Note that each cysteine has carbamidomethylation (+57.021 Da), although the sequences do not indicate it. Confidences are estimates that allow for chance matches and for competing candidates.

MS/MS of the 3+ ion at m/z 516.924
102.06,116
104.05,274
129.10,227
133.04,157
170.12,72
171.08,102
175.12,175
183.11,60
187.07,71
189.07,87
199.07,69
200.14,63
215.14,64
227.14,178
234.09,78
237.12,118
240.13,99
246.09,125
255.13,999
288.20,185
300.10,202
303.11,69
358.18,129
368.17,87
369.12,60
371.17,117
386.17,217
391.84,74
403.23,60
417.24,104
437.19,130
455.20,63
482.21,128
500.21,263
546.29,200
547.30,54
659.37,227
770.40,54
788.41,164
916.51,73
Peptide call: CTELEKEIEELR
Confidence in the match: 0.99
Alternatives: none
Chemical formula: C64H109N17O25S
Calculated monoisotopic mass: 1547.7501 Da
Intensity explained: 29%
Bonds covered: 7 of 11
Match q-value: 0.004
Source protein: GRIP and coiled-coil domain-containing protein 2 (GCC2, Q8IWJ2)
Protein positions: 48-59
Taxon: Homo sapiens
Measured neutral mass: 1547.750 Da
Ion assignments: 175.12 = y1 | 288.20 = y2 | 417.24 = y3 | 546.29 = y4 | 659.37 = y5 | 788.41 = y6 | 916.51 = y7 | 770.40 = y6-H2O | 437.19 = b7-NH3^2 | 133.04 = a1 | 234.09 = a2 | 102.06 = imm. E

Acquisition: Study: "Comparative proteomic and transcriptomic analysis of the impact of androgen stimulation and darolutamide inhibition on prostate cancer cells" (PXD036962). Organism(s): Homo sapiens. Experimental condition: strain: VCaP; material: prostate cancer cell line. Proteolytic enzyme: trypsin. Spectra were recorded on Q Exactive Plus using HCD fragmentation.